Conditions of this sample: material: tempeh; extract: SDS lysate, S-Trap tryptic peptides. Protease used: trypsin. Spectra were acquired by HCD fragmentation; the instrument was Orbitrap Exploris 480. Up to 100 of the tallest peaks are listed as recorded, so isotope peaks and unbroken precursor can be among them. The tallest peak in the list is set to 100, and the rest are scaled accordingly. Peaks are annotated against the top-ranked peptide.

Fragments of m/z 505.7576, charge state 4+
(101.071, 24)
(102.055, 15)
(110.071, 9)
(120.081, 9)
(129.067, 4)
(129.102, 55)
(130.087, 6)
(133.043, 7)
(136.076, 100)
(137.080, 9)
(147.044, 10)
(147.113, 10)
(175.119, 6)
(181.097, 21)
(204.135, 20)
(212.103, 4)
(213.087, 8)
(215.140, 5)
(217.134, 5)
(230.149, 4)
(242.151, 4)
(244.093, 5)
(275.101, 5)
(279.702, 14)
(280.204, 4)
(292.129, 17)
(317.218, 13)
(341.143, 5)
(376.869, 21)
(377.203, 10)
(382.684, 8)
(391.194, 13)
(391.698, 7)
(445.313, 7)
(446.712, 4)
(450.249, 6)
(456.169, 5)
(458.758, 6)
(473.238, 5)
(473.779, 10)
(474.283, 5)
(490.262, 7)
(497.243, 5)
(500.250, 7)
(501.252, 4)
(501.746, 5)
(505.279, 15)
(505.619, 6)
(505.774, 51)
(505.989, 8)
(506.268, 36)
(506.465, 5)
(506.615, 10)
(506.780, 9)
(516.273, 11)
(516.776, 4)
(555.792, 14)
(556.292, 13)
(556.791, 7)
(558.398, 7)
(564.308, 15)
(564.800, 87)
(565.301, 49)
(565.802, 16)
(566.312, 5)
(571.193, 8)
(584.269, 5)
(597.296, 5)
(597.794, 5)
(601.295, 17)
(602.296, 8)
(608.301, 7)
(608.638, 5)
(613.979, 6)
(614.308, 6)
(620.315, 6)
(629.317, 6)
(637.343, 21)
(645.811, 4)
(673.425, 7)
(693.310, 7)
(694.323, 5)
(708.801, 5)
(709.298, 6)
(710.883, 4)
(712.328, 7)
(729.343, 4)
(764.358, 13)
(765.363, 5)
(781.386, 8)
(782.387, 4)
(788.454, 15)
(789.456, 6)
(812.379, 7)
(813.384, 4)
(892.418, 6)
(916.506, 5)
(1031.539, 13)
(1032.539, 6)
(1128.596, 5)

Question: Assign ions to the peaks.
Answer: immonium Q 101.071, y1-H2O 129.102, y1-NH3 130.087, immonium Y 136.076, immonium Y isotope 137.080, y1 147.113, y2 204.135, int PN[Deamidated] 213.087, int TK 230.149, int N[Deamidated]Q 244.093, b2-NH3 275.101, y5++ 279.702, y5++ isotope 280.204, b2 292.129, y3 317.218, y10+++ 376.869, y10+++ isotope 377.203, b7++ 382.684, y4 445.313, b8++ 446.712, y8-NH3++ 450.249, y8++ 458.758, y9++ 516.273, y9++ isotope 516.776, y10-H2O++ 555.792, y10-H2O++ isotope 556.292, y10-H2O++ 2nd isotope 556.791, y5 558.398, y10++ 564.800, y10++ isotope 565.301, y10++ 2nd isotope 565.802, y11-NH3++ 620.315, y6 673.425, b7 764.358, b7 isotope 765.363, y7 788.454, y7 isotope 789.456, b8 892.418, y8 916.506, y9 1031.539, y9 isotope 1032.539, y10 1128.596

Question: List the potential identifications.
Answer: YQTKGDAQPN[Deamidated]QDDLKIGK
Match probability: 98%